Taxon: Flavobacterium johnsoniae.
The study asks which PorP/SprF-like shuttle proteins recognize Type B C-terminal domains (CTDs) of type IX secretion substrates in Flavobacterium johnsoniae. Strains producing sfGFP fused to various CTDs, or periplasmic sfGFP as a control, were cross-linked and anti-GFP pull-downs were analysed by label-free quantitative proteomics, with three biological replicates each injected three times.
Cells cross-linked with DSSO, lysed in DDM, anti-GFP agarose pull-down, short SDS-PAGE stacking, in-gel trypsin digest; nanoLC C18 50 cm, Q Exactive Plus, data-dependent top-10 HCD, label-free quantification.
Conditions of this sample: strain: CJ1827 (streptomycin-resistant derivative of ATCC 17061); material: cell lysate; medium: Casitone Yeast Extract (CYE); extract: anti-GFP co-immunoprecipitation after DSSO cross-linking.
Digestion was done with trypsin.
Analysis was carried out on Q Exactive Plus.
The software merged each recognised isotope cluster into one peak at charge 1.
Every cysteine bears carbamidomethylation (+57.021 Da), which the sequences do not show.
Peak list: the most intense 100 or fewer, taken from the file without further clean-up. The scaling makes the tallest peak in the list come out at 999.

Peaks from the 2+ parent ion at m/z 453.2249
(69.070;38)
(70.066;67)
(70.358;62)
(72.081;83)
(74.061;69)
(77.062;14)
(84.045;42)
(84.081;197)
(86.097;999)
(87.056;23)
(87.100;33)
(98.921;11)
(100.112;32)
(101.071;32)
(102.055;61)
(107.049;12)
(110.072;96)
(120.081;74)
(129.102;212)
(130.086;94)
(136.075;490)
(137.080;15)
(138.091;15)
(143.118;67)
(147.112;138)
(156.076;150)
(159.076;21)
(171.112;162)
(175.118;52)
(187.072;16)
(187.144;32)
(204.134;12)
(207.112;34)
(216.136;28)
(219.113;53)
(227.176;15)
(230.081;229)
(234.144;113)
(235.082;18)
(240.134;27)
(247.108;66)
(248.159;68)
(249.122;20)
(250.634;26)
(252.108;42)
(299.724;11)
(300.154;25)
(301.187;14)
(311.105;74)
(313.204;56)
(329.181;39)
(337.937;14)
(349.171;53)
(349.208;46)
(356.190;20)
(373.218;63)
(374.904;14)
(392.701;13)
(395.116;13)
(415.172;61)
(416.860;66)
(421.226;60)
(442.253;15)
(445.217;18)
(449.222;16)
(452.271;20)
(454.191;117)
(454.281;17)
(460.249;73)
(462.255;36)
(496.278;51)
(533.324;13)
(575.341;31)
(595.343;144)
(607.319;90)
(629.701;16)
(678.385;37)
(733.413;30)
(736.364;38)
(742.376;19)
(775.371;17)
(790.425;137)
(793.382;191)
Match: YM[Oxidation]VFTTK
Confidence: near certain, 99%
Modified residues: oxidation on M2 | Elemental formula: C42H64N8O12S | Theoretical neutral mass: 904.4364 Da | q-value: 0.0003 | Source protein: alpha-L-fucosidase (BKM63_11305, A0A1J7C937) | Protein's organism: Flavobacterium johnsoniae | Order not fixed by the main ion series: none
Identified fragments: imm V 72.081; imm T 74.061; imm K-NH3 84.081; imm F 120.081; y1-H2O 129.102; y1-NH3 130.086; imm Y 136.075; imm Y iso1 137.080; y1 147.112; b2-CH4SO 247.108; y2 248.159; b2 311.105; y3 349.208; parent-CH4SO^2 421.226; y4 496.278; y5 595.343; y6-CH4SO 678.385; y6 742.376